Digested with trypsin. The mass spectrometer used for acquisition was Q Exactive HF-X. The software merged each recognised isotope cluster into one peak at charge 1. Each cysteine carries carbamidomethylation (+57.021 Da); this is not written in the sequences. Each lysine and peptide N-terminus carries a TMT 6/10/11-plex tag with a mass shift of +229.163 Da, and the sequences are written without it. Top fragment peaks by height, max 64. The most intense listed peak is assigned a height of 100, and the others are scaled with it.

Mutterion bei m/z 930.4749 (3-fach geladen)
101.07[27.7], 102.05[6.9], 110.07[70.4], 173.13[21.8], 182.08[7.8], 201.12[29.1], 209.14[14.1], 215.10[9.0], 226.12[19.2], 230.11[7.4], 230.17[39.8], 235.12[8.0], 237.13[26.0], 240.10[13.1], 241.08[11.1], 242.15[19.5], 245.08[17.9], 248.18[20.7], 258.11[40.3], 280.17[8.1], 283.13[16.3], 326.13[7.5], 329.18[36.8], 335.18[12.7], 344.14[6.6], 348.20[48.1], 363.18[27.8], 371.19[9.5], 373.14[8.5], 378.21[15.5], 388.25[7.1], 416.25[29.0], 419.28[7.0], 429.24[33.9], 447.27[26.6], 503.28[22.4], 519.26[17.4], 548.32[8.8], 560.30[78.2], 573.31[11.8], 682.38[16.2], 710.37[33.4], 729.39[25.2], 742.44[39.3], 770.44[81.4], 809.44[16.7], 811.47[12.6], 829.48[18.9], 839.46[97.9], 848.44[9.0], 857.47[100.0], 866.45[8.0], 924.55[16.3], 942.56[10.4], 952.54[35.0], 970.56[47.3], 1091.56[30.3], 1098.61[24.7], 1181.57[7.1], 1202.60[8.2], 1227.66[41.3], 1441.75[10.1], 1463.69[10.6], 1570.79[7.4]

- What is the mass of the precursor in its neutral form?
  First m/z − 1.00728, then × 3: 2788.403 Da.

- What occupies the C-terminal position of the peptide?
  Tyrosine, symbol Y.

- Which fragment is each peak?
  182.08 y1 +Y; 283.13 y2 +T; 519.26 y4 +HV; 729.39 y6 +PL; 866.45 y7 +H; 1091.56 y9 +PQ; 1463.69 y12 +DEQ; 416.25 b1 +W; 503.28 b2 +S; 560.30 b3 +G; 770.44 b5 +PL; 857.47 b6 +S; 970.56 b7 +L; 1098.61 b8 +Q; 1227.66 b9 +E; 1441.75 b11 +VD; 1570.79 b12 +E; 848.44 y7-H2O; 1202.60 y10-NH3; 839.46 b6-H2O; 952.54 b7-H2O; 388.25 a1; 742.44 a5; 829.48 a6; 942.56 a7; 173.13 internal-LS-CO; 201.12 internal-LS; 209.14 internal-HV-CO; 215.10 internal-VD; 226.12 internal-QP; 230.11 internal-QE-CO; 235.12 internal-HP; 237.13 internal-HV; 240.10 internal-QE-H2O; 242.15 internal-LQ; 245.08 internal-DE; 258.11 internal-QE; 326.13 internal-EVD-H2O; 329.18 internal-SLQ; 344.14 internal-EVD; 348.20 internal-HPL; 363.18 internal-PQH; 371.19 internal-LQE; 373.14 internal-DEQ; 447.27 internal-PLHV; 548.32 internal-PLHVT; 573.31 internal-PQHPL; 710.37 internal-PQHPLH; 101.07 imm. Q; 102.05 imm. E; 110.07 imm. H; 230.17 cleaved tag

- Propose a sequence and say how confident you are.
  * WSGPLSLQEVDEQPQHPLHVTY - very high

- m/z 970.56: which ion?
  m/z 970.56 is b7: the first 7 residues (WSGPLSL), charge 1+.

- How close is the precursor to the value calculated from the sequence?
  Error in ppm: +0.2 (calculated m/z 930.4747).

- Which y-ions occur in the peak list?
  y1, y2, y4, y6, y7, y9 and y12.

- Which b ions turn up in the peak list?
  b1, b2, b3, b5, b6, b7, b8, b9, b11 and b12.